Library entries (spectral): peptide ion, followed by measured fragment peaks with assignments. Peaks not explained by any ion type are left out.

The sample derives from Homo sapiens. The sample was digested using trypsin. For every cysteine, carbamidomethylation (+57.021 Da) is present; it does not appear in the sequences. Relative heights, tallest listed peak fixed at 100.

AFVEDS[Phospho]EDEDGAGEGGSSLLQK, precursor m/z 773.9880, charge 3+
318.184 ... 6 [b3]
479.249 ... 6 [y10-H2O++]
501.341 ... 6 [y4]
515.273 ... 4 [y11-NH3++]
523.778 ... 5 [y11++]
562.253 ... 8 [b5]
588.368 ... 11 [y5]
675.407 ... 26 [y6]
732.433 ... 21 [y7]
789.446 ... 100 [y8]
858.288 ... 4 [b7]
973.306 ... 11 [b8]
975.510 ... 43 [y10]
1004.393 ... 6 [b9-H3PO4]
1046.559 ... 11 [y11]
1115.946 ... 4 [y21-H2O++]
1274.402 ... 10 [b11]
Confidence: 0.99